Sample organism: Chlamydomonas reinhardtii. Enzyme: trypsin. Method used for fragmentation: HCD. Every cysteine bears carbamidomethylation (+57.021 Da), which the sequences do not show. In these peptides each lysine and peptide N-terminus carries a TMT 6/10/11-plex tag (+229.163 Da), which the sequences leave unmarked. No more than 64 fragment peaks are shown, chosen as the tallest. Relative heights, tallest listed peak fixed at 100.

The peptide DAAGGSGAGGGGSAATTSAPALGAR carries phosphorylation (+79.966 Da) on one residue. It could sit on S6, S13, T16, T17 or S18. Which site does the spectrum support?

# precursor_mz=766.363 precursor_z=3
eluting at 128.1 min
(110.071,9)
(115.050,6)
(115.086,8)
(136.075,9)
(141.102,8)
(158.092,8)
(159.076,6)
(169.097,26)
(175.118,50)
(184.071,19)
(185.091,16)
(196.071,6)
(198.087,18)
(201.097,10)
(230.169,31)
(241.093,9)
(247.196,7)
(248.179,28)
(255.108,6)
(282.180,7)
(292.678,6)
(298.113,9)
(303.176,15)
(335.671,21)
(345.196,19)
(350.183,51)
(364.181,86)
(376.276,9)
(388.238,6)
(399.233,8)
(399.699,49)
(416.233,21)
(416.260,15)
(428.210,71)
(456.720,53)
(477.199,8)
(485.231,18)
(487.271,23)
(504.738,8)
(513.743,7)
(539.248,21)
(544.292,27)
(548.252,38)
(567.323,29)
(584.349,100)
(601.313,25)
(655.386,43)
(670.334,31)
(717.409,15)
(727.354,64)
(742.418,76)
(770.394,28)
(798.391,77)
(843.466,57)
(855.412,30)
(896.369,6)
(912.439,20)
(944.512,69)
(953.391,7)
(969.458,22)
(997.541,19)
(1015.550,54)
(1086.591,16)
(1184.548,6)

Result: site S6, DAAGGS[Phospho]GAGGGGSAATTSAPALGAR. Fits S6, not S13: b8 at 896.369 and b9 at 953.391. S6 accounts for y10 at 944.512, y11 at 1015.550 and y12 at 1086.591, which T16 cannot do. The signal assigned to y9 at 843.466, y10 at 944.512 and y11 at 1015.550 is compatible with S6 and not with T17.

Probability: 0.99
Labelled peaks: 175.118 y1 | 303.176 y3 | 416.260 y4 | 584.349 y6 | 292.678 y6^2 | 655.386 y7 | 742.418 y8 | 843.466 y9 | 944.512 y10 | 1015.550 y11 | 1086.591 y12 | 345.196 b1 | 416.233 b2 | 487.271 b3 | 544.292 b4 | 601.313 b5 | 896.369 b8 | 953.391 b9 | 158.092 y1-17 | 399.233 y4-17 | 567.323 y6-17 | 997.541 y11-18 | 670.334 b6-98 | 727.354 b7-98 | 798.391 b8-98 | 855.412 b9-98 | 912.439 b10-98 | 969.458 b11-98 | 1184.548 b14-98 | 388.238 a2 | 115.050 int(GG) | 141.102 int(AP-28) | 159.076 int(SA) | 169.097 int(AP) | 282.180 int(PAL) | 230.169 cleaved tag